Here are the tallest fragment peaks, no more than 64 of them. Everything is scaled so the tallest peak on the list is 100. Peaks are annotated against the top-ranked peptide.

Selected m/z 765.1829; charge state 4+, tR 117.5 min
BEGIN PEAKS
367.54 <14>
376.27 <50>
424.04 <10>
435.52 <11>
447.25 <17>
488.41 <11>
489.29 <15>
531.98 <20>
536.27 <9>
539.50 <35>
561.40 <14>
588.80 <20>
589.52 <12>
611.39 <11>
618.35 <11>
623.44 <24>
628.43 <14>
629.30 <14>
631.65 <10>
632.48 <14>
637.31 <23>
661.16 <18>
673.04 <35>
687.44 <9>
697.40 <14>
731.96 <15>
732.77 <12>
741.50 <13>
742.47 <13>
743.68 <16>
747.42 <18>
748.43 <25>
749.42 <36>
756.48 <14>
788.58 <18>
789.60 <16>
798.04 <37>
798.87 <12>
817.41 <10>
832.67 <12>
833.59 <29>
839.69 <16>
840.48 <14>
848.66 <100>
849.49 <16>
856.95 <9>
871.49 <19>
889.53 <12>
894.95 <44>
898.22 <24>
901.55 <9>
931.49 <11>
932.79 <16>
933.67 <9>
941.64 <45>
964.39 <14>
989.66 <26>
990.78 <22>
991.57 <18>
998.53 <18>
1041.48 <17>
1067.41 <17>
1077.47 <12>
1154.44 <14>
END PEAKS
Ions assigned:
  376.27 y1
  424.04 y3++
  798.04 y10++
  848.66 y11++
  898.22 y12++
  941.64 y13++
  817.41 b6
  964.39 b7
  1077.47 b8
  539.50 b8++
  998.53 b17++
  673.04 b11-H2O++
Shortlist:
1. (+229.16)-MLGGNDFLVSVTNSMTVSELK(+229.16)K(+229.16): 99%
Elemental formula: C126[13C]12H232N29[15N]3O40S2
Monoisotopic mass: 3056.6859 Da
Mass error: +5.4 ppm
Cleavages seen: 10 of 21
Protein match: Ubiquitin-like protein ISG15 (Isg15, Q64339)
Species: Mus musculus
Observed mass: 3056.702 Da

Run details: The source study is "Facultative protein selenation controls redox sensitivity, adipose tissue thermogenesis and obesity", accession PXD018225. Sampled organism(s): Mus musculus. The protease used was trypsin. MS/MS on LTQ Orbitrap Velos, fragmentation by CID. MS2 resolution: low (0.5 m/z tolerance).